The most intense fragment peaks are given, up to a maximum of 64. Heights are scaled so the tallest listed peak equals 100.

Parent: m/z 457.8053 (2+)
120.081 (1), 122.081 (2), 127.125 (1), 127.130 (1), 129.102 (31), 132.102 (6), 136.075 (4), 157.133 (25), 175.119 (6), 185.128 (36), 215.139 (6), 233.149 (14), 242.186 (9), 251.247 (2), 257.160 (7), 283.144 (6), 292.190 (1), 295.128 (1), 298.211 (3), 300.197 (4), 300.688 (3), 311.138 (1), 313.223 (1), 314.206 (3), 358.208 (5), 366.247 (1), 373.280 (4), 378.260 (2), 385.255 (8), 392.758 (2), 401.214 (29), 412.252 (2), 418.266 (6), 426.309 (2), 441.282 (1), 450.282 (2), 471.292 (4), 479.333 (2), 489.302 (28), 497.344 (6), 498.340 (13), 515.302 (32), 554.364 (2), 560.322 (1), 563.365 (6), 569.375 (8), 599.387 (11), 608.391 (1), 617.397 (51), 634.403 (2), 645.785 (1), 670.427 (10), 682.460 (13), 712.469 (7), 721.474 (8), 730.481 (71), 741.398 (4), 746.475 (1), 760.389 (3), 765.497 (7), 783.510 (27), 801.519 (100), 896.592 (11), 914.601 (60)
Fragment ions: y1 = 132.102, y2 = 233.149, y4 = 418.266, y5 = 489.302, y6 = 617.397, y7 = 730.481, y8 = 801.519, b2 = 185.128, b3 = 298.211, b4 = 426.309, b5 = 497.344, b6 = 554.364, b7 = 682.460, b8 = 783.510, y2-H2O = 215.139, y5-H2O = 471.292, y6-H2O = 599.387, y6-H2O(2+) = 300.197, y6-NH3(2+) = 300.688, y7-H2O = 712.469, b5-H2O = 479.333, b8-H2O = 765.497, a2 = 157.133, precursor = 914.601, int. LK = 242.186, int. KAG = 257.160, int. ALK = 313.223, int. AGKT = 358.208, int. KAGK = 385.255
Putative peptide: IALKAGKTL
Match probability: 0.99
Other candidates: -
Chemical formula: C42H79N11O11; Theoretical neutral mass: 913.5961 Da; Mass error: -0.0 ppm; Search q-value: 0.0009; Measured neutral mass: 913.596 Da

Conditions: organism=Homo sapiens. Conditions of this sample: strain: CD4.221 HLA-C*03:03 transfectant; material: B cell line cells; treatment: HIV-1 NL4-3 infection; extract: HLA class I-bound peptides (W6/32 immunoprecipitation). Digestion protocol: none (no protease). Instrument of acquisition: Orbitrap Fusion Lumos.